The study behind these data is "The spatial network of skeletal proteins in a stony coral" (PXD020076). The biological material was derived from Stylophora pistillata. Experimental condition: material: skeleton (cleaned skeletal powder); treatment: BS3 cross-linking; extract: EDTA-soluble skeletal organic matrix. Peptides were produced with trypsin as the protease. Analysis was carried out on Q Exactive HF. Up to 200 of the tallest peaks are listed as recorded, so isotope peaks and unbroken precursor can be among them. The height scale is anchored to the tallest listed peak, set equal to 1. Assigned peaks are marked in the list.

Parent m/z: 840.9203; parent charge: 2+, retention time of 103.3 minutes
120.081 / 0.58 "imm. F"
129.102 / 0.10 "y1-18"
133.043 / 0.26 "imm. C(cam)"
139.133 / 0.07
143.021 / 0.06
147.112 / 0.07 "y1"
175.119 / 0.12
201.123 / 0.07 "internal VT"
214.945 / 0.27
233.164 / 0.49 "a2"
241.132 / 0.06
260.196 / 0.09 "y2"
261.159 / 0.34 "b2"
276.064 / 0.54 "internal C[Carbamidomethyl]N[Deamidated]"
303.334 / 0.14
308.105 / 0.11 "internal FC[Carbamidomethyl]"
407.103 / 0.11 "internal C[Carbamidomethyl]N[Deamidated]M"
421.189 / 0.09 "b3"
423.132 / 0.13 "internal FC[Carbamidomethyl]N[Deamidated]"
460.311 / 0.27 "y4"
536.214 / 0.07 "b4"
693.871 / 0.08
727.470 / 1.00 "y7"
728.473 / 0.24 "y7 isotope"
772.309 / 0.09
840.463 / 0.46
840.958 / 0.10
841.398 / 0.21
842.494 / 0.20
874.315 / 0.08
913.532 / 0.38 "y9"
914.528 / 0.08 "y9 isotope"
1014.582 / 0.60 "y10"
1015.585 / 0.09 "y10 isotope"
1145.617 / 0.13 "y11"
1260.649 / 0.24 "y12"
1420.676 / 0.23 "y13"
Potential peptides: {"LFC[Carbamidomethyl]N[Deamidated]MTADPAVTVIK": "99%"}
Mass error: -0.1 ppm
Share of listed intensity explained: 77%
Bonds covered: 9 of 14
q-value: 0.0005
Protein's organism: Stylophora pistillata